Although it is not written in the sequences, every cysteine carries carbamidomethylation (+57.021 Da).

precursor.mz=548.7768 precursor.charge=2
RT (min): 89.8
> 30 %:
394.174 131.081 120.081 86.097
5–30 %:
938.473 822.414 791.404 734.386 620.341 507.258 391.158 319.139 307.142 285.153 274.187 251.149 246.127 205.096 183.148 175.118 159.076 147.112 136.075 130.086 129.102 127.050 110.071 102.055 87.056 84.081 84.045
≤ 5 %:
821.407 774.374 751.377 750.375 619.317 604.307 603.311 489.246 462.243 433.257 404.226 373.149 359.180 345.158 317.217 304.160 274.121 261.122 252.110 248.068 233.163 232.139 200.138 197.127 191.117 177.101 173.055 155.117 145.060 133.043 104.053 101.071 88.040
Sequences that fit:
1. SAVGKM[+15.9949]LSCK: 0.95
Calculated mass: 1095.5417 Da | Mass error: -2.4 ppm | Explained intensity: 39% | Bond coverage: 5 of 9 | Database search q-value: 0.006 | Protein: Predicted gene 11100 (Gm11100, A0A5F8MPS3) | Position in protein: 88-97 | Protein's organism: Mus musculus | Residues the ladder does not order: S1-A2, V3-M6
Explained peaks: 84.081 -> imm(K-NH3) | 86.097 -> imm(L/I) | 104.053 -> imm(M) | 129.102 -> y1-H2O | 130.086 -> y1-NH3 | 131.081 -> a2 | 133.043 -> imm(C(cam)) | 147.112 -> y1 | 159.076 -> b2 | 307.142 -> y2 | 319.139 -> y5-NH3²⁺ | 394.174 -> y3 | 489.246 -> y4-H2O | 507.258 -> y4 | 938.473 -> y8
Apparently also in the isolation window: CLAFVDDVR/2 at m/z 547.77, with 175.118 -> y1 | 274.121 -> b2 | 274.187 -> y2 | 345.158 -> b3 | 603.311 -> y5 | 750.375 -> y6 | 821.407 -> y7

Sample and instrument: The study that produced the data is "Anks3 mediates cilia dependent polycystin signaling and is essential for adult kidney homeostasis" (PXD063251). Source organism: Mus musculus. Conditions of this sample: strain: Pkd1 flox/flox; Pax8rtTA; TetOCre; material: primary kidney cell culture; extract: anti-Anks3 immunoprecipitate, 75 kDa gel band. The digest was prepared with trypsin. The instrument used was Q Exactive Plus.